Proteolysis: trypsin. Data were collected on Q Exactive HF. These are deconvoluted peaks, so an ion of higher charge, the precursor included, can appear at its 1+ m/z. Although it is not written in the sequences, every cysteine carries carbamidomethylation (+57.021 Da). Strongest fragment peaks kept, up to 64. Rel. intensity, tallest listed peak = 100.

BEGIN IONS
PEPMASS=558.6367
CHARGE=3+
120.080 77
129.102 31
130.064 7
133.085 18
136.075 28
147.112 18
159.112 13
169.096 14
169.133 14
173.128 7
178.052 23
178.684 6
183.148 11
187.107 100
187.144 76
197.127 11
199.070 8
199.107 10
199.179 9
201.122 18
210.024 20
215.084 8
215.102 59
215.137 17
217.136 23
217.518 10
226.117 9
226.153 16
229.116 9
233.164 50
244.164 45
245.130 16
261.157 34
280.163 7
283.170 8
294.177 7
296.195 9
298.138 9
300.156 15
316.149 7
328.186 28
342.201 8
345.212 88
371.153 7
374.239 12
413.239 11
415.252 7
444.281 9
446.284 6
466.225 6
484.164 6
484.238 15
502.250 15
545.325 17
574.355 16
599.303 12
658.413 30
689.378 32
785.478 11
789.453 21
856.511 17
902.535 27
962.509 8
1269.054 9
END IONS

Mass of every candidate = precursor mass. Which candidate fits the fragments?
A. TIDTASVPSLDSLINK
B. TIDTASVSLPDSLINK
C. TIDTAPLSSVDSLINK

Chosen: C (TIDTAPLSSVDSLINK). The matched b and y ions number 8 for A, 8 for B and 10 for C.

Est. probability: 0.99
Fragment assignments:
y1: 147.112
y2: 261.157
y3: 374.239
y4²⁺: 244.164
y5: 574.355
y6: 689.378
y9: 962.509
b2: 215.137
b5: 502.250
b6: 599.303
y1-H2O: 129.102
b2-H2O: 197.127
b5-H2O: 484.238
a2: 187.144
DSL-H2O internal: 298.138
DSL internal: 316.149